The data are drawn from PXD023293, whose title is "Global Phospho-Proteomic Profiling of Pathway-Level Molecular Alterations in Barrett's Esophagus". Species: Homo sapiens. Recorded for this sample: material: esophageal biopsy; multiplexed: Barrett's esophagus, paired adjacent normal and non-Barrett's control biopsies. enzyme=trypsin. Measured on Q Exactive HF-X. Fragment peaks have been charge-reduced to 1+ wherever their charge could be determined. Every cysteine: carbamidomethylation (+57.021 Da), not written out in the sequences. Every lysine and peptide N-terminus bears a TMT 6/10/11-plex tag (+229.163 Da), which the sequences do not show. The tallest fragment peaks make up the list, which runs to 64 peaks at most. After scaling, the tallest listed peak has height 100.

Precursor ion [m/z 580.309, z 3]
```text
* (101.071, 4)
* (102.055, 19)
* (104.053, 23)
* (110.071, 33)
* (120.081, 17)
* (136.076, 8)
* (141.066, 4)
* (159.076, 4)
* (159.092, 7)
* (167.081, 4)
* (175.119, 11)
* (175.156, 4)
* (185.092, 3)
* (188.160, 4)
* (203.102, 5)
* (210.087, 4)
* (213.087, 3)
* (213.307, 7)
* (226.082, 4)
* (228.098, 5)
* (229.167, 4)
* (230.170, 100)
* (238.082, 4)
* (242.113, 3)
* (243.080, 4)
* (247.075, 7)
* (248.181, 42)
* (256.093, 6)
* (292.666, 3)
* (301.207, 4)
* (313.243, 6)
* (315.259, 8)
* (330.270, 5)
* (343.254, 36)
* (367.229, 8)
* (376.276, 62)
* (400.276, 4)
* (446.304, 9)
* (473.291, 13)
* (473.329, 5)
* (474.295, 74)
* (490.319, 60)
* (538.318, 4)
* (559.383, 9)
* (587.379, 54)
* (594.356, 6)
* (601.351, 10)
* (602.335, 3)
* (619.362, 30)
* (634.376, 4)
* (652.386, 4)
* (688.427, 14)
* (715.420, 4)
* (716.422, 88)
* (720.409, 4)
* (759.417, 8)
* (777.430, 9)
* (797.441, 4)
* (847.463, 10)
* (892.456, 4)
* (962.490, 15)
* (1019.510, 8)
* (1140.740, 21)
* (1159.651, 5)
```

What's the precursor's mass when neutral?
Multiplying (m/z − 1.00728) by 3 gives a neutral mass of 1737.905 Da.

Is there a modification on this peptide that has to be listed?
No modification to report.

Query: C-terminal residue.
K, that is, lysine.

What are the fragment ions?
mz,ion
376.28,y1
490.32,y2
619.36,y3
720.41,y4
777.43,y5
892.46,y6
343.25,b1
474.30,b2
587.38,b3
716.42,b4
847.46,b5
962.49,b6
1019.51,b7
473.29,y2-NH3
601.35,y3-H2O
602.34,y3-NH3
759.42,y5-H2O
315.26,a1
446.30,a2
559.38,a3
688.43,a4
141.07,internal GT-H2O
159.08,internal GT
247.08,internal MD
102.06,E immonium
104.05,M immonium
230.17,cleaved tag

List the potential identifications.
LMIEMDGTENK (0.99)

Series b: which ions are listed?
b1, b2, b3, b4, b5, b6 and b7.